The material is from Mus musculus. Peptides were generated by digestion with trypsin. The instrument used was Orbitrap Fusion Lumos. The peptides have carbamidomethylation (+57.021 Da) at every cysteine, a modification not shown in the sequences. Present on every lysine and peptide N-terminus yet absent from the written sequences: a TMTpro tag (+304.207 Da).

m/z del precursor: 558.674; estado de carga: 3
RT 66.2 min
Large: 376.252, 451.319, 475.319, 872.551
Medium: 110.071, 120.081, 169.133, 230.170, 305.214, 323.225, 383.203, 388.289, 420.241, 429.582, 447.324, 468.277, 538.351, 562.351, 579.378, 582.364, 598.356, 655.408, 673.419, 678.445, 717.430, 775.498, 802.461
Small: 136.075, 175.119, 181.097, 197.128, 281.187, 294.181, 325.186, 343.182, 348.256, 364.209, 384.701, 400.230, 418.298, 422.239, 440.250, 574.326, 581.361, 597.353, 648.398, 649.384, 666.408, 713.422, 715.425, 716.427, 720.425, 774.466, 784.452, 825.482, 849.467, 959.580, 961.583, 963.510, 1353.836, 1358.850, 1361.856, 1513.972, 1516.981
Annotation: y1 = 451.319; y2 = 579.378; y3 = 678.445; y4 = 775.498; y5 = 872.551; b1 = 376.252; b2 = 475.319; b4 = 673.419; b5 = 802.461; y2-NH3 = 562.351; b4-H2O = 655.408; b5-H2O = 784.452; a1 = 348.256; a2 = 447.324; a5 = 774.466; int VP-CO = 169.133; int VP = 197.128; int PPV = 294.181; int PVQ = 325.186; int PPVQ = 422.239; intact tag = 305.214
ID: AVPTEPPVQK
Match confidence: 0.99
PTMs: only the fixed ones
Theoretical neutral mass: 1673.0009 Da
Explained intensity: 59%
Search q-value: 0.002
Source protein: Adenosine 3'-phospho 5'-phosphosulfate transporter 1 (Slc35b2, Q91ZN5)
Neutral mass: 1673.000 Da